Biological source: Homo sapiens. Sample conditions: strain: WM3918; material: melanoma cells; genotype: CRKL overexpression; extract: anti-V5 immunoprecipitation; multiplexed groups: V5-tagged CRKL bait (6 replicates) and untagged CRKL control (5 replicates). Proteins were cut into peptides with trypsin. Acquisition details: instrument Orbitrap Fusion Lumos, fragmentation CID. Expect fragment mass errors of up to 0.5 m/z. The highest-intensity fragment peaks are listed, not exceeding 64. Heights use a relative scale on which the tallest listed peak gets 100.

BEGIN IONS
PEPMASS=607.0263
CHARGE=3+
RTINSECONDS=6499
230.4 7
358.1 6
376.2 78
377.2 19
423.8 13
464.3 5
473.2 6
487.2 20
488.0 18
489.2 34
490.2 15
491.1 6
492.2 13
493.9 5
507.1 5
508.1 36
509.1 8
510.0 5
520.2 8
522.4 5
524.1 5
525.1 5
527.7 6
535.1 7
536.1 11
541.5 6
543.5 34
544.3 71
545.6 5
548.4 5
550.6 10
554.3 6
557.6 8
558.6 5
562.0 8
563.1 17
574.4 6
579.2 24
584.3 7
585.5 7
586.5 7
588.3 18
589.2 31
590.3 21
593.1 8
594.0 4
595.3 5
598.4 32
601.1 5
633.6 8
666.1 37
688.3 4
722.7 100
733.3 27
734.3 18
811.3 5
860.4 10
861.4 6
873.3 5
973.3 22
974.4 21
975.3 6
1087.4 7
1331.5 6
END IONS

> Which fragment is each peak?
376.2	y1+ +K(tmt)
489.2	y2+ +I
733.3	y4+ +ED
423.8	y5++ +I
688.3	b4+
860.4	b6+ +DG
973.3	b7+ +L
487.2	b7++
544.3	b8++ +I
666.1	b10++ +ED
722.7	b11++ +I
601.1	precursor-H2O+++
377.2	y1+ iso1
490.2	y2+ iso1
861.4	b6+ iso1

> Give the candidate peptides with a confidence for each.
1) (tmt)-ILTMDGLIEDIK(tmt) (0.99)

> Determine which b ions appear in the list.
b4, b6, b7, b8, b10 and b11.